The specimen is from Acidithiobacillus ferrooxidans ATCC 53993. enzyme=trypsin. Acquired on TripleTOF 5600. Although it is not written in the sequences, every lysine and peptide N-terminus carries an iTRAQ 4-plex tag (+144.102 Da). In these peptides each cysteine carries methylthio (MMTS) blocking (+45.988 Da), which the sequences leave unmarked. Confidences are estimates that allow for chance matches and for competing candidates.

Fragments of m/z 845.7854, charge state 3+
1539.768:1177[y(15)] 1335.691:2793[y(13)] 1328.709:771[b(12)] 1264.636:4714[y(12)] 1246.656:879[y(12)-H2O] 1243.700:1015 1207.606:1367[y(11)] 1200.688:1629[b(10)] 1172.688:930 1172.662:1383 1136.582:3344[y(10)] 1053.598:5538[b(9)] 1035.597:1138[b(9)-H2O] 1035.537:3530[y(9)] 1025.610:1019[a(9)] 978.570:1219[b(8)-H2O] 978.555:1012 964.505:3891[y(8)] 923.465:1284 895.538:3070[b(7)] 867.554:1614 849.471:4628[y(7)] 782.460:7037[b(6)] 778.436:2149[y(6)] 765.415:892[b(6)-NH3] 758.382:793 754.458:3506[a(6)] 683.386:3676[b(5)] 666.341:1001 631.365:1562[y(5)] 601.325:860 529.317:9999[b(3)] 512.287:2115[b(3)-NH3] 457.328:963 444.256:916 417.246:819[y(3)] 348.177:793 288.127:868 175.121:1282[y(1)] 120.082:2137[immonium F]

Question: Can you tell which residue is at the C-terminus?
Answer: R = arginine.

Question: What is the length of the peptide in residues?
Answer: Its length is 23 residues.

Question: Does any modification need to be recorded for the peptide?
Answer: None to report.

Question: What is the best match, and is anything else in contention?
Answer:
#1 RIDPGVLTGFAGATADAFTLLER (99%)